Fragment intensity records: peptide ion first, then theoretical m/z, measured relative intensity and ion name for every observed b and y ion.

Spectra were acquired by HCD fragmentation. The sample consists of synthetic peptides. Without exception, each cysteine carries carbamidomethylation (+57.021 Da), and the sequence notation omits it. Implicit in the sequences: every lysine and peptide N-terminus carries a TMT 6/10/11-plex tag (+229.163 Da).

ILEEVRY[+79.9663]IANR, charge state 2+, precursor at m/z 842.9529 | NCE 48
mz=175.119 | intensity=629 | ann=y1+
mz=289.162 | intensity=130 | ann=y2+
mz=343.254 | intensity=999 | ann=b1+
mz=360.199 | intensity=150 | ann=y3+
mz=456.338 | intensity=460 | ann=b2+
mz=473.283 | intensity=100 | ann=y4+
mz=485.300 | intensity=110 | ann=b6++
mz=486.245 | intensity=30 | ann=y7++
mz=585.381 | intensity=460 | ann=b3+
mz=606.815 | intensity=40 | ann=b7++
mz=663.357 | intensity=20 | ann=b8++
mz=714.424 | intensity=569 | ann=b4+
mz=716.313 | intensity=60 | ann=y5+
mz=813.492 | intensity=180 | ann=b5+
mz=969.593 | intensity=30 | ann=b6+

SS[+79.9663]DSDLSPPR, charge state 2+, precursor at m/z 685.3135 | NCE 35
mz=175.119 | intensity=270 | ann=y1+
mz=272.172 | intensity=60 | ann=y2+
mz=317.202 | intensity=160 | ann=b1+
mz=369.224 | intensity=509 | ann=y3+
mz=456.257 | intensity=120 | ann=y4+
mz=484.201 | intensity=50 | ann=b2+
mz=569.341 | intensity=999 | ann=y5+
mz=599.228 | intensity=180 | ann=b3+
mz=684.367 | intensity=50 | ann=y6+
mz=771.400 | intensity=370 | ann=y7+
mz=801.286 | intensity=190 | ann=b5+
mz=886.427 | intensity=170 | ann=y8+
mz=914.371 | intensity=30 | ann=b6+
mz=1001.403 | intensity=40 | ann=b7+

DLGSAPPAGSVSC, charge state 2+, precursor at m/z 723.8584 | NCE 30
mz=179.048 | intensity=569 | ann=y1+
mz=266.081 | intensity=739 | ann=y2+
mz=345.197 | intensity=210 | ann=b1+
mz=365.149 | intensity=30 | ann=y3+
mz=458.281 | intensity=40 | ann=b2+
mz=515.303 | intensity=100 | ann=b3+
mz=602.335 | intensity=220 | ann=b4+
mz=673.372 | intensity=999 | ann=b5+
mz=677.292 | intensity=40 | ann=y7+
mz=770.425 | intensity=60 | ann=b6+
mz=774.345 | intensity=370 | ann=y8+
mz=938.514 | intensity=100 | ann=b8+
mz=995.536 | intensity=50 | ann=b9+
mz=1082.568 | intensity=120 | ann=b10+
mz=1181.636 | intensity=110 | ann=b11+
mz=1268.668 | intensity=30 | ann=b12+

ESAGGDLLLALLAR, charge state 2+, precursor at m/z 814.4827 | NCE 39
mz=175.119 | intensity=968 | ann=y1+
mz=246.156 | intensity=182 | ann=y2+
mz=359.213 | intensity=989 | ann=b1+
mz=446.245 | intensity=494 | ann=b2+
mz=472.324 | intensity=141 | ann=y4+
mz=517.282 | intensity=283 | ann=b3+
mz=574.303 | intensity=121 | ann=b4+
mz=631.325 | intensity=81 | ann=b5+
mz=656.445 | intensity=131 | ann=y6+
mz=746.352 | intensity=999 | ann=b6+
mz=769.529 | intensity=131 | ann=y7+
mz=859.436 | intensity=676 | ann=b7+
mz=882.614 | intensity=787 | ann=y8+
mz=972.520 | intensity=585 | ann=b8+
mz=997.640 | intensity=40 | ann=y9+
mz=1054.662 | intensity=71 | ann=y10+
mz=1085.604 | intensity=202 | ann=b9+
mz=1111.683 | intensity=242 | ann=y11+
mz=1156.641 | intensity=283 | ann=b10+
mz=1182.720 | intensity=161 | ann=y12+
mz=1269.753 | intensity=504 | ann=y13+
mz=1382.809 | intensity=50 | ann=b12+
mz=1453.846 | intensity=61 | ann=b13+

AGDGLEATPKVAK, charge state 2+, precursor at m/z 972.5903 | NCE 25
mz=301.207 | intensity=70 | ann=b1+
mz=376.276 | intensity=120 | ann=y1+
mz=447.313 | intensity=120 | ann=y2+
mz=473.256 | intensity=999 | ann=b3+
mz=546.381 | intensity=70 | ann=y3+
mz=586.892 | intensity=60 | ann=y7++
mz=643.361 | intensity=80 | ann=b5+
mz=736.466 | intensity=549 | ann=y10++
mz=749.438 | intensity=90 | ann=b11++
mz=772.404 | intensity=230 | ann=b6+
mz=784.956 | intensity=140 | ann=b12++
mz=822.490 | intensity=70 | ann=y12++
mz=843.441 | intensity=160 | ann=b7+
mz=944.489 | intensity=350 | ann=b8+
mz=1000.692 | intensity=529 | ann=y5+
mz=1101.740 | intensity=140 | ann=y6+
mz=1172.777 | intensity=160 | ann=y7+
mz=1301.819 | intensity=120 | ann=y8+
mz=1471.925 | intensity=559 | ann=y10+
mz=1497.868 | intensity=100 | ann=b11+

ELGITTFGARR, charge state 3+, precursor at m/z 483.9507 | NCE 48
mz=175.119 | intensity=629 | ann=y1+
mz=230.143 | intensity=20 | ann=y4++
mz=303.677 | intensity=50 | ann=y5++
mz=331.220 | intensity=200 | ann=y2+
mz=354.201 | intensity=20 | ann=y6++
mz=359.213 | intensity=539 | ann=b1+
mz=404.725 | intensity=20 | ann=y7++
mz=459.279 | intensity=40 | ann=y4+
mz=461.267 | intensity=10 | ann=y8++
mz=472.297 | intensity=340 | ann=b2+
mz=489.778 | intensity=20 | ann=y9++
mz=529.318 | intensity=999 | ann=b3+
mz=546.320 | intensity=50 | ann=y10++
mz=606.347 | intensity=30 | ann=y5+
mz=642.402 | intensity=100 | ann=b4+
mz=707.395 | intensity=10 | ann=y6+
mz=743.450 | intensity=30 | ann=b5+
mz=808.442 | intensity=10 | ann=y7+

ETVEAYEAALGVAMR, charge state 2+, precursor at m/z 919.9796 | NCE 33
mz=175.119 | intensity=719 | ann=y1+
mz=359.213 | intensity=999 | ann=b1+
mz=377.197 | intensity=150 | ann=y3+
mz=460.260 | intensity=659 | ann=b2+
mz=559.329 | intensity=519 | ann=b3+
mz=646.370 | intensity=120 | ann=y6+
mz=688.371 | intensity=819 | ann=b4+
mz=717.408 | intensity=160 | ann=y7+
mz=759.409 | intensity=729 | ann=b5+
mz=788.445 | intensity=569 | ann=y8+
mz=917.487 | intensity=220 | ann=y9+
mz=922.472 | intensity=380 | ann=b6+
mz=1051.515 | intensity=539 | ann=b7+
mz=1080.551 | intensity=440 | ann=y10+
mz=1122.552 | intensity=400 | ann=b8+
mz=1151.588 | intensity=669 | ann=y11+
mz=1193.589 | intensity=500 | ann=b9+
mz=1280.630 | intensity=639 | ann=y12+
mz=1379.699 | intensity=300 | ann=y13+
mz=1480.746 | intensity=579 | ann=y14+

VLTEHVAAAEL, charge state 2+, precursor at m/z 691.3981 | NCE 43
mz=132.102 | intensity=20 | ann=y1+
mz=329.239 | intensity=100 | ann=b1+
mz=405.240 | intensity=999 | ann=b5++
mz=442.323 | intensity=100 | ann=b2+
mz=454.774 | intensity=150 | ann=b6++
mz=490.292 | intensity=130 | ann=b7++
mz=525.811 | intensity=20 | ann=b8++
mz=543.370 | intensity=140 | ann=b3+
mz=672.413 | intensity=899 | ann=b4+
mz=809.472 | intensity=120 | ann=b5+

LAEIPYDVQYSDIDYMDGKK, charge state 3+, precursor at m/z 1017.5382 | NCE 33
mz=343.254 | intensity=240 | ann=b1+
mz=367.270 | intensity=20 | ann=y2++
mz=376.276 | intensity=290 | ann=y1+
mz=395.781 | intensity=939 | ann=y3++
mz=414.291 | intensity=140 | ann=b2+
mz=453.295 | intensity=40 | ann=y4++
mz=518.815 | intensity=50 | ann=y5++
mz=543.334 | intensity=699 | ann=b3+
mz=600.347 | intensity=629 | ann=y6++
mz=656.418 | intensity=999 | ann=b4+
mz=657.860 | intensity=100 | ann=y7++
mz=714.402 | intensity=250 | ann=y8++
mz=771.916 | intensity=70 | ann=y9++
mz=790.555 | intensity=250 | ann=y3+
mz=815.432 | intensity=90 | ann=y10++
mz=896.963 | intensity=110 | ann=y11++
mz=905.582 | intensity=90 | ann=y4+
mz=916.534 | intensity=80 | ann=b6+
mz=960.992 | intensity=60 | ann=y12++
mz=1010.527 | intensity=170 | ann=y13++
mz=1031.561 | intensity=270 | ann=b7+
mz=1036.623 | intensity=100 | ann=y5+
mz=1068.040 | intensity=40 | ann=y14++
mz=1130.630 | intensity=120 | ann=b8+
mz=1198.098 | intensity=360 | ann=y16++
mz=1199.686 | intensity=80 | ann=y6+
mz=1258.688 | intensity=80 | ann=b9+
mz=1314.713 | intensity=100 | ann=y7+
mz=1427.797 | intensity=30 | ann=y8+
mz=1542.824 | intensity=30 | ann=y9+
mz=1629.856 | intensity=30 | ann=y10+

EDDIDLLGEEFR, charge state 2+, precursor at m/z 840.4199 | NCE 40
mz=175.119 | intensity=360 | ann=y1+
mz=322.187 | intensity=619 | ann=y2+
mz=359.213 | intensity=190 | ann=b1+
mz=451.230 | intensity=230 | ann=y3+
mz=474.240 | intensity=360 | ann=b2+
mz=580.273 | intensity=30 | ann=y4+
mz=589.267 | intensity=719 | ann=b3+
mz=637.294 | intensity=100 | ann=y5+
mz=702.351 | intensity=110 | ann=b4+
mz=750.378 | intensity=90 | ann=y6+
mz=817.378 | intensity=999 | ann=b5+
mz=863.462 | intensity=749 | ann=y7+
mz=930.462 | intensity=340 | ann=b6+
mz=978.489 | intensity=110 | ann=y8+
mz=1043.546 | intensity=120 | ann=b7+
mz=1091.573 | intensity=330 | ann=y9+
mz=1100.567 | intensity=80 | ann=b8+
mz=1206.600 | intensity=170 | ann=y10+
mz=1229.610 | intensity=100 | ann=b9+
mz=1321.627 | intensity=90 | ann=y11+
mz=1358.652 | intensity=60 | ann=b10+
mz=1505.721 | intensity=50 | ann=b11+

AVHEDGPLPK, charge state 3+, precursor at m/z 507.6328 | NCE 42
mz=237.168 | intensity=80 | ann=y2++
mz=269.171 | intensity=280 | ann=b3++
mz=301.207 | intensity=210 | ann=b1+
mz=333.692 | intensity=110 | ann=b4++
mz=376.276 | intensity=430 | ann=y1+
mz=391.206 | intensity=190 | ann=b5++
mz=400.276 | intensity=629 | ann=b2+
mz=419.716 | intensity=350 | ann=b6++
mz=468.243 | intensity=180 | ann=b7++
mz=473.328 | intensity=999 | ann=y2+
mz=537.335 | intensity=200 | ann=b3+
mz=573.311 | intensity=10 | ann=b9++
mz=666.377 | intensity=20 | ann=b4+
mz=740.487 | intensity=40 | ann=y5+
mz=781.404 | intensity=60 | ann=b5+
mz=838.426 | intensity=80 | ann=b6+
mz=855.514 | intensity=20 | ann=y6+

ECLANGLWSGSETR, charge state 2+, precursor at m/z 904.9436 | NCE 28
mz=175.119 | intensity=390 | ann=y1+
mz=276.167 | intensity=999 | ann=y2+
mz=359.213 | intensity=649 | ann=b1+
mz=405.209 | intensity=40 | ann=y3+
mz=492.241 | intensity=90 | ann=y4+
mz=519.243 | intensity=430 | ann=b2+
mz=549.263 | intensity=160 | ann=y5+
mz=632.328 | intensity=460 | ann=b3+
mz=636.295 | intensity=280 | ann=y6+
mz=703.365 | intensity=440 | ann=b4+
mz=817.408 | intensity=340 | ann=b5+
mz=822.374 | intensity=310 | ann=y7+
mz=874.429 | intensity=350 | ann=b6+
mz=935.458 | intensity=70 | ann=y8+
mz=987.513 | intensity=589 | ann=b7+
mz=992.480 | intensity=230 | ann=y9+
mz=1106.522 | intensity=260 | ann=y10+
mz=1173.592 | intensity=240 | ann=b8+
mz=1177.560 | intensity=310 | ann=y11+
mz=1260.624 | intensity=90 | ann=b9+
mz=1290.644 | intensity=140 | ann=y12+
mz=1317.646 | intensity=50 | ann=b10+
mz=1450.674 | intensity=180 | ann=y13+
mz=1533.720 | intensity=140 | ann=b12+
mz=1634.768 | intensity=50 | ann=b13+

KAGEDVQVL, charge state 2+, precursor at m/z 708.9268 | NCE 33
mz=132.102 | intensity=20 | ann=y1+
mz=231.170 | intensity=30 | ann=y2+
mz=359.229 | intensity=10 | ann=y3+
mz=422.768 | intensity=30 | ann=b4++
mz=480.282 | intensity=380 | ann=b5++
mz=529.816 | intensity=150 | ann=b6++
mz=587.428 | intensity=10 | ann=b1+
mz=593.845 | intensity=999 | ann=b7++
mz=643.379 | intensity=410 | ann=b8++
mz=959.556 | intensity=40 | ann=b5+
mz=1058.625 | intensity=40 | ann=b6+
mz=1186.683 | intensity=30 | ann=b7+

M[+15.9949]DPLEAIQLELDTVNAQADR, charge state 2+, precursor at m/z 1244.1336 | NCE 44
mz=175.119 | intensity=819 | ann=y1+
mz=290.146 | intensity=70 | ann=y2+
mz=361.183 | intensity=90 | ann=y3+
mz=377.206 | intensity=60 | ann=b1+
mz=489.242 | intensity=90 | ann=y4+
mz=492.233 | intensity=150 | ann=b2+
mz=560.279 | intensity=210 | ann=y5+
mz=589.285 | intensity=30 | ann=b3+
mz=674.322 | intensity=120 | ann=y6+
mz=702.369 | intensity=50 | ann=b4+
mz=773.390 | intensity=110 | ann=y7+
mz=831.412 | intensity=120 | ann=b5+
mz=874.438 | intensity=999 | ann=y8+
mz=902.449 | intensity=120 | ann=b6+
mz=989.465 | intensity=110 | ann=y9+
mz=1015.533 | intensity=40 | ann=b7+
mz=1102.549 | intensity=210 | ann=y10+
mz=1143.592 | intensity=30 | ann=b8+
mz=1231.591 | intensity=80 | ann=y11+
mz=1344.675 | intensity=110 | ann=y12+
mz=1472.734 | intensity=70 | ann=y13+
mz=1585.818 | intensity=50 | ann=y14+
mz=1656.855 | intensity=70 | ann=y15+
mz=1785.898 | intensity=30 | ann=y16+
mz=1996.035 | intensity=80 | ann=y18+